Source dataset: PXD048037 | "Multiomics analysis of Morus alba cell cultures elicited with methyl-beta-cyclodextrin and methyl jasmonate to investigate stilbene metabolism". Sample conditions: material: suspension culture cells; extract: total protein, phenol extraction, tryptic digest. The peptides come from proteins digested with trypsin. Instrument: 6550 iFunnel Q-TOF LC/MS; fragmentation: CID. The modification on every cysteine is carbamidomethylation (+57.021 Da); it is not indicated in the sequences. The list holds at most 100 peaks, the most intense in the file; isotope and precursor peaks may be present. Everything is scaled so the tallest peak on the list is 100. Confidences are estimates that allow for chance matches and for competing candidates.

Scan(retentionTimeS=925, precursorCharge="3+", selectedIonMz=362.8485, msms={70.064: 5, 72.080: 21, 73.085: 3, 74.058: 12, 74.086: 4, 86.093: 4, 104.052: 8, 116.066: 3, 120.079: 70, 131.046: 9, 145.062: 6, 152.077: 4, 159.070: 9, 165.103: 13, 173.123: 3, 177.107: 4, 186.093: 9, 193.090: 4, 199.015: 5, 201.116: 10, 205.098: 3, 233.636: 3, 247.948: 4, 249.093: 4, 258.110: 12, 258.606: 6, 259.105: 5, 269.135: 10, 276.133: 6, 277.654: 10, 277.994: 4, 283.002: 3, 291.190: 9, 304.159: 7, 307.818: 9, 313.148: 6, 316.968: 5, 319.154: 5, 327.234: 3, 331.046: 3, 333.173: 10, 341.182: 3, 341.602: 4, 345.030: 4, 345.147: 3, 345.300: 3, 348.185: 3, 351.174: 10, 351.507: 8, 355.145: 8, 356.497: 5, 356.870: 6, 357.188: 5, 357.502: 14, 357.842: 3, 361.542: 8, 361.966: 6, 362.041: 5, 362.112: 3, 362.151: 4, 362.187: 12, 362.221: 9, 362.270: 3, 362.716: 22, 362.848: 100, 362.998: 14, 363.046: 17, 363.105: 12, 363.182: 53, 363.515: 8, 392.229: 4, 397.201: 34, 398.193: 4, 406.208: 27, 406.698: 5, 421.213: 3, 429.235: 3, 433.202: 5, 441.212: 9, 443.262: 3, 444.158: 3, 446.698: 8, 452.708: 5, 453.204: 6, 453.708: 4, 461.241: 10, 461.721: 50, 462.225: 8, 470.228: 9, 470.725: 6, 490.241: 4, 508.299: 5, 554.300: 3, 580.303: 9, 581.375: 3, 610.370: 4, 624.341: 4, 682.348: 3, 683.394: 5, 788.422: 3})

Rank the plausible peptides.
1) FQEQLHER: 95%

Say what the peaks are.
304.159 is y2, 441.212 is y3, 554.300 is y4, 277.654 is y4++, 682.348 is y5, 406.208 is y6++, 470.228 is y7++, 276.133 is b2, 269.135 is y4-NH3++, 333.173 is y5-NH3++, 397.201 is y6-H2O++, 461.721 is y7-NH3++, 362.848 is precursor+++, 86.093 is L/I immonium, 120.079 is F immonium, 462.225 is y7-NH3++ 13C

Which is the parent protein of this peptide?
DUF7725 domain-containing protein (L484_002581, W9QXQ0, Morus notabilis), residues 120 to 127.

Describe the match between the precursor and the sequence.
The computed m/z is 362.8491; the error is therefore -1.6 ppm.

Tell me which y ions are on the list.
y2, y3, y4, y5, y6 and y7.

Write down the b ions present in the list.
b2.